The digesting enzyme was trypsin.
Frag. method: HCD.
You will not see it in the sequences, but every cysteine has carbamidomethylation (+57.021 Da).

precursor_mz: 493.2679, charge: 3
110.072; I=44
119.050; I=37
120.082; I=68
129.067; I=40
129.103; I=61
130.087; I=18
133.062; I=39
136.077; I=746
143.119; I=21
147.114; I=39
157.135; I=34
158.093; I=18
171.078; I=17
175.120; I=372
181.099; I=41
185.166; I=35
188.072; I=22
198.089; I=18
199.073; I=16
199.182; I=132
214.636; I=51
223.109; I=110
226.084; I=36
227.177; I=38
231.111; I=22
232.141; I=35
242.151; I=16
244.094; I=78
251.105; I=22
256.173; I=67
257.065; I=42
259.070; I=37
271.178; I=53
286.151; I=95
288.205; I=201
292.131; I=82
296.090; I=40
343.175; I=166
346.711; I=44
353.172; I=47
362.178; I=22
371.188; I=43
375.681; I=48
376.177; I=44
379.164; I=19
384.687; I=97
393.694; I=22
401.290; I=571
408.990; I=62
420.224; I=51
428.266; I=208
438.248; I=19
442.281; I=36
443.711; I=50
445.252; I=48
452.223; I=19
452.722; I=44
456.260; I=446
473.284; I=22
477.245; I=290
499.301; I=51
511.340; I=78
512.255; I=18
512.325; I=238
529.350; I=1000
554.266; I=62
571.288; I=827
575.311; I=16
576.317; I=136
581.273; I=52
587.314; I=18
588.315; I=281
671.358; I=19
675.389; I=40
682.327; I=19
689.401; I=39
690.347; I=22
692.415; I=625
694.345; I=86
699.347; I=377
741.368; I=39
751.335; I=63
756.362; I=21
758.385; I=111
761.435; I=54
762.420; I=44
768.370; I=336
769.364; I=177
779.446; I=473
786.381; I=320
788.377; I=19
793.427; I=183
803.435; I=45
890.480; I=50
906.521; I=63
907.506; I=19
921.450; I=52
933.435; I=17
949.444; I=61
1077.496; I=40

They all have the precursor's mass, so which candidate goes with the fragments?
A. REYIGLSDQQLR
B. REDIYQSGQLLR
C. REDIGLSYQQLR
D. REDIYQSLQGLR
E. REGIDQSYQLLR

E
Looking at matched b and y ions, we get 3 for A, 7 for B, 5 for C, 4 for D and 17 for E.

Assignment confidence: 99%
Annotated peaks: 529.350 [y4], 571.288 [b5], 136.077 [Y immonium], 692.415 [y5], 401.290 [y3], 779.446 [y6], 456.260 [b4], 699.347 [b6], 175.120 [y1], 768.370 [b7-H2O], 786.381 [b7], 588.315 [y10-NH3++], 512.325 [y4-NH3], 428.266 [a4], 288.205 [y2], 343.175 [b3], 199.182 [int. LL-CO], 758.385 [a7], 223.109 [int. SY-CO], 384.687 [b7-H2O++], 286.151 [b2], 292.131 [int. YQ], 244.094 [int. DQ], 511.340 [y4-H2O], 554.266 [b5-NH3], 949.444 [b8], 761.435 [y6-H2O], 271.178 [y2-NH3], 921.450 [a8], 890.480 [y7-NH3], 445.252 [y7-H2O++], 346.711 [y5++], 762.420 [y6-NH3], 675.389 [y5-NH3], 1077.496 [b9], 227.177 [int. LL], 251.105 [int. SY], 393.694 [b7++], 682.327 [b6-NH3], 379.164 [int. QSY], 907.506 [y7], 438.248 [b4-H2O], 158.093 [y1-NH3], 242.151 [int. QL]